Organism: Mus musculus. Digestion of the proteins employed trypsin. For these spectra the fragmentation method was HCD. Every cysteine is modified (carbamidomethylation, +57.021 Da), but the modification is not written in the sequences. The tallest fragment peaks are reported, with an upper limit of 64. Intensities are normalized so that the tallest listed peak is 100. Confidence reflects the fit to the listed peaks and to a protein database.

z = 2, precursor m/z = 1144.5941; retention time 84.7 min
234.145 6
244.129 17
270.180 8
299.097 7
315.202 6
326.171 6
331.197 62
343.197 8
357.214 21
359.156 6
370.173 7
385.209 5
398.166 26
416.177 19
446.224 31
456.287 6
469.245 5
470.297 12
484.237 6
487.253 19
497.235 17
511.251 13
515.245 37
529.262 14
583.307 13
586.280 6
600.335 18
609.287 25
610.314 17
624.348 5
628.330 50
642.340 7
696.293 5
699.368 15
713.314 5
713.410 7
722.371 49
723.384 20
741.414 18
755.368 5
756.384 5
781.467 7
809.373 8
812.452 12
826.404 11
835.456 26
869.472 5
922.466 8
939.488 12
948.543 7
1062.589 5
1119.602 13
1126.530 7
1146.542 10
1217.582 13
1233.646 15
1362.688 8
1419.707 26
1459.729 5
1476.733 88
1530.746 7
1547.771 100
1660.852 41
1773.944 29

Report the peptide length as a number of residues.
23 residues in total.

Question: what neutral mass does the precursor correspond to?
From (m/z − 1.00728) × 2 we get 2287.174 Da.

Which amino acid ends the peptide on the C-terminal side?
Lysine, K.

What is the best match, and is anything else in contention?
{"GDVSGVLIAGGENGNIILYDPSK": 0.99}

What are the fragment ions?
234.145,y2 +SK
331.197,y3 +P
446.224,y4 +D
609.287,y5 +Y
722.371,y6 +L
835.456,y7 +I
948.543,y8 +I
1062.589,y9 +N
1119.602,y10 +G
1233.646,y11 +N
1362.688,y12 +E
1419.707,y13 +G
1476.733,y14 +G
1547.771,y15 +A
1660.852,y16 +I
1773.944,y17 +L
359.156,b4
416.177,b5 +G
515.245,b6 +V
628.330,b7 +L
741.414,b8 +I
812.452,b9 +A
869.472,b10 +G
1530.746,y15-NH3
398.166,b5-H2O
497.235,b6-H2O
610.314,b7-H2O
244.129,a3
487.253,a6
600.335,a7
270.180,int. GVL
343.197,int. VSGV
357.214,int. SGVL

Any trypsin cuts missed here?
The peptide contains none.